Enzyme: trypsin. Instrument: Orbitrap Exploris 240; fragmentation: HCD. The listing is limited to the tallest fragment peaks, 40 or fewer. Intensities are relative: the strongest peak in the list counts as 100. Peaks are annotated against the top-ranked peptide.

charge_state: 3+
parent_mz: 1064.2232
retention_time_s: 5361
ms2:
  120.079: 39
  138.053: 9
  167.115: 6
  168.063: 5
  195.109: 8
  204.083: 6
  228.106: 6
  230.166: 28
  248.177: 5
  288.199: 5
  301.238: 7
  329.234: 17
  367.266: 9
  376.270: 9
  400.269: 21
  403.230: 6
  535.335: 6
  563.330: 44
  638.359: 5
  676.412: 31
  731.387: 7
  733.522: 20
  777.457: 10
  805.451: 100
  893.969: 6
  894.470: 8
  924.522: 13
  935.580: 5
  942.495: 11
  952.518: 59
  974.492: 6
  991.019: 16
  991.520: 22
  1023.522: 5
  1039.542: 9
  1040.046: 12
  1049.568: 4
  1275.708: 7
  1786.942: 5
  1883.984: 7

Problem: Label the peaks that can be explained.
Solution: y1 376.270, y2 733.522, y2++ 367.266, y4 935.580, y13++ 974.492, b1 329.234, b2 400.269, b3 563.330, b4 676.412, b5 805.451, b6 952.518, b7 1049.568, y7-CH4SO 1275.708, y13-CH4SO 1883.984, y13-CH4SO++ 942.495, a1 301.238, a3 535.335, a5 777.457, a6 924.522, int(PP-CO) 167.115, int(PP) 195.109, imm. F 120.079, tag ion 230.166

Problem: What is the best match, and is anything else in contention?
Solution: [TMT6plex]-VAYIEFPPPPPLDADQM[Oxidation]ESDK[TMT6plex]K[TMT6plex] (99%)